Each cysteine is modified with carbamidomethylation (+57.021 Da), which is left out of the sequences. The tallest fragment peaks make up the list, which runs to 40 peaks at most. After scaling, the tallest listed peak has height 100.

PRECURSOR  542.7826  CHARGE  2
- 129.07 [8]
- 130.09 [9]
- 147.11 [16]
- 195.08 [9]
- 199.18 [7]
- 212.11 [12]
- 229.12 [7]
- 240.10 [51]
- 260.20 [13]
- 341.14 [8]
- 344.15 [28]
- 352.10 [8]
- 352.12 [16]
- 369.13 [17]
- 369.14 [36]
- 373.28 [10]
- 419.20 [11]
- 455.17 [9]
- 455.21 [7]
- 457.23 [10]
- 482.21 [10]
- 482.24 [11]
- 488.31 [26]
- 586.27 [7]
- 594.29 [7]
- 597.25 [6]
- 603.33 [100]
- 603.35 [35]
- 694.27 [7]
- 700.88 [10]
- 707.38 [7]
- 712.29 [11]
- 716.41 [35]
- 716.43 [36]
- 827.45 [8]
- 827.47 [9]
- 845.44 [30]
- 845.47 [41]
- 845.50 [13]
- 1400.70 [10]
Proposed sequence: (pyro)-QQELDDLIK (very strong, 99%)
Modified residues: cyclisation to pyroglutamate on the N-terminus
Formula: C47H77N11O18
Calculated mass: 1083.5448 Da
Mass error: +5.4 ppm
Share of listed intensity explained: 58%
Cleavages seen: 7 of 8
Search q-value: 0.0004
Order taken from the database: Q1-Q2
Fragment matches: y1-NH3 = 130.09, y1 = 147.11, a2 = 212.11, internal LD = 229.12, b2 = 240.10, y2 = 260.20, a3 = 341.14, b3-NH3 = 352.12, b3 = 369.14, y3 = 373.28, b4 = 482.21, y4 = 488.31, b5 = 597.25, y5 = 603.33, b6-H2O = 694.27, y6 = 716.41, y7-H2O = 827.45, y7 = 845.47

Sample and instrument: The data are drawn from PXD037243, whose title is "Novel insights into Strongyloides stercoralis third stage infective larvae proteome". Material from Strongyloides stercoralis was analysed. The sample: material: infective third-stage larvae (iL3); time: 3 days agar plate culture; extract: RapiGest SF in TEAB lysate, tryptic digest. Digestion enzyme: trypsin. Spectra were acquired on TripleTOF 5600.